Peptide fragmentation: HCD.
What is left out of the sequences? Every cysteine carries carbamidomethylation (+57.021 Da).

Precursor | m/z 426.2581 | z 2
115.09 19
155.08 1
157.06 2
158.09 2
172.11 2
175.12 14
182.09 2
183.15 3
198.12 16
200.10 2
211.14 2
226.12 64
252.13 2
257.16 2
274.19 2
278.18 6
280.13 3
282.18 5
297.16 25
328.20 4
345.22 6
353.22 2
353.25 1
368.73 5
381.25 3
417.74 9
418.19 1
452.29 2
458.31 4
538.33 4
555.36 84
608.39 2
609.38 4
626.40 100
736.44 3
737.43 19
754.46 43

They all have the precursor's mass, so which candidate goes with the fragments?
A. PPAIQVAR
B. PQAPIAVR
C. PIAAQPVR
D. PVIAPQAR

PQAPIAVR, candidate B. Ion matches (b and y): 3 for A, 10 for B, 6 for C and 4 for D.

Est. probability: 99%
Peak assignments:
158.09  y1-17
172.11  internal QA-28
175.12  y1
183.15  internal PI-28
198.12  a2
200.10  internal QA
211.14  internal PI
226.12  b2
257.16  y2-17
274.19  y2
278.18  y5^2+
280.13  b3-17
282.18  internal API
297.16  b3
328.20  y3-17
345.22  y3
353.22  internal APIA
381.25  internal PIAV
417.74  p-17^2+
458.31  y4
538.33  y5-17
555.36  y5
609.38  y6-17
626.40  y6
737.43  y7-17
754.46  y7